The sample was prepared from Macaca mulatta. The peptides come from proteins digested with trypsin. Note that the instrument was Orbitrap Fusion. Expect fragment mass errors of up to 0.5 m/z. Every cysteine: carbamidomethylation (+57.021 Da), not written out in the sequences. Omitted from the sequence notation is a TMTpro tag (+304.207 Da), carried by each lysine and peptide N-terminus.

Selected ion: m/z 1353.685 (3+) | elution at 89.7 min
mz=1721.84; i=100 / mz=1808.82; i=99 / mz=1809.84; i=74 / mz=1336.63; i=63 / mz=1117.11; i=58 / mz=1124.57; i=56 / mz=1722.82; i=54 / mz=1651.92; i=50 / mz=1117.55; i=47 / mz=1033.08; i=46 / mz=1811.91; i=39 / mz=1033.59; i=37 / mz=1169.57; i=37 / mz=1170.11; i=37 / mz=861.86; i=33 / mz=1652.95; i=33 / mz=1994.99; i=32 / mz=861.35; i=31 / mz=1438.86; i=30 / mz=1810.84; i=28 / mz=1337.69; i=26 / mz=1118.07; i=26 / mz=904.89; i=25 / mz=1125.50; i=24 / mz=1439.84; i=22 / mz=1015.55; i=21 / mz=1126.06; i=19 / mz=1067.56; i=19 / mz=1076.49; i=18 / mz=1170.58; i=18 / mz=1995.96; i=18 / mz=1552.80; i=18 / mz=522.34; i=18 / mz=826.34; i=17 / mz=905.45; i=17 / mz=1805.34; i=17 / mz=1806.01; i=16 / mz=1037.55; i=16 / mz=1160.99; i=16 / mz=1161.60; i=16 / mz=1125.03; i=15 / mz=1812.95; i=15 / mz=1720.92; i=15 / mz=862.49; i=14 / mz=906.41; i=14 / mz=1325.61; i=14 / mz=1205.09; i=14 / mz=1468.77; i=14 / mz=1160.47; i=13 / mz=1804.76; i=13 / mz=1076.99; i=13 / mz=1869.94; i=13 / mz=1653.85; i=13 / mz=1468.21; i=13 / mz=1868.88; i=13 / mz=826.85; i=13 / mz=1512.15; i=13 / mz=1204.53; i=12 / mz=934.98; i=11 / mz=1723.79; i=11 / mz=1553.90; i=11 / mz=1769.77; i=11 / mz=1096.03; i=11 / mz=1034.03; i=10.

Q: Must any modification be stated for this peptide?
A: No, nothing to report.

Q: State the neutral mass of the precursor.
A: 4058.033 Da = 3 × (m/z − 1.00728).

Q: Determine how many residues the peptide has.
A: The peptide has 28 residues.

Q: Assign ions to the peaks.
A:
mz,ion
522.34,y(2) +AK
1037.55,y(7)
1124.57,y(8) +S
1336.63,y(10) +PD
1721.84,y(13) +PCQ
861.86,y(13)^2
1808.82,y(14) +S
904.89,y(14)^2
1994.99,y(16) +SV
1096.03,y(18)^2 +PV
1125.03,y(19)^2 +G
1204.53,y(20)^2 +C
1015.55,b(3) +KYD
1325.61,b(5) +FY
1438.86,b(6) +I
1552.80,b(7) +N
1651.92,b(8) +V
1811.91,b(9) +C
1868.88,b(10) +G
934.98,b(10)^2
1033.08,b(12)^2 +PV
1076.49,b(13)^2 +S
1126.06,b(14)^2 +V
1169.57,b(15)^2 +S
1468.21,b(20)^2
1512.15,b(21)^2 +S
1769.77,b(26)^2
1805.34,b(27)^2 +A
1117.11,b(14)-H2O^2
1337.69,y(10) 13C
1439.84,b(6) 13C
1553.90,b(7) 13C
1652.95,b(8) 13C
1722.82,y(13) 13C
1809.84,y(14) 13C
1812.95,b(9) 13C
1869.94,b(10) 13C
1995.96,y(16) 13C

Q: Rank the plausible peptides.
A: {"KYDFYINVCGPVSVSPCQPDSGACQVAK": "99%"}

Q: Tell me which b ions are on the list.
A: b3, b5, b6, b7, b8, b9, b10, b12, b13, b14, b15, b20, b21, b26 and b27.

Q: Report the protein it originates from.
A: Cation-independent mannose-6-phosphate receptor (IGF2R, F6RDI1), residues 656 to 683 (not unique: other genes encoding it, 1).